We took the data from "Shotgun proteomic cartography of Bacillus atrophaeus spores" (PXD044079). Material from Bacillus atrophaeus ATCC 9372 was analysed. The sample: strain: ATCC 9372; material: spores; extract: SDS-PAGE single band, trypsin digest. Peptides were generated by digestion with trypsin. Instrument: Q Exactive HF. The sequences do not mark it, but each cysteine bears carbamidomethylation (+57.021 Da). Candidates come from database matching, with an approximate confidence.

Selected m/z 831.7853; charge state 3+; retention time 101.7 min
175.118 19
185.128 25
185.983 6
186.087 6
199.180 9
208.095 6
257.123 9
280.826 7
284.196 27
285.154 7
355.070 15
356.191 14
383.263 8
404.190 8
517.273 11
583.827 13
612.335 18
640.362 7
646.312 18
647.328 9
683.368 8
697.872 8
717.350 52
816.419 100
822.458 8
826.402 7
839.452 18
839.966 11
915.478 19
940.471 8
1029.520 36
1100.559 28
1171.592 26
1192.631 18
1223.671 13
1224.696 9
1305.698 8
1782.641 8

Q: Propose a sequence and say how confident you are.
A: AIVVQEAQKQAGVAANVVAEINDR
Reliability: high

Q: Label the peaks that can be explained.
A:
175.118  y(1)+
185.128  b(2)+
186.087  int(AN)
257.123  int(QAG)
284.196  b(3)+
285.154  int(ANV)
356.191  int(QAGV)
383.263  b(4)+
404.190  y(3)+
517.273  y(4)+
583.827  b(11)++
612.335  b(12)++
640.362  b(6)+
646.312  y(5)+
717.350  y(6)+
816.419  y(7)+
839.452  b(8)+
915.478  y(8)+
1029.520  y(9)+
1100.559  y(10)+
1171.592  y(11)+
1223.671  b(12)+
1305.698  b(13)-NH3+

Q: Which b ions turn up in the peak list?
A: b2, b3, b4, b6, b8, b11 and b12.

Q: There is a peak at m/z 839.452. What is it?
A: It is b(8)+ at m/z 839.452: the first 8 residues (AIVVQEAQ), charge 1+.

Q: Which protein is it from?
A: Pyruvate dehydrogenase (E1 subunit beta) (BATR1942_05065, A0ABN3ZBK5), residues 257 to 280.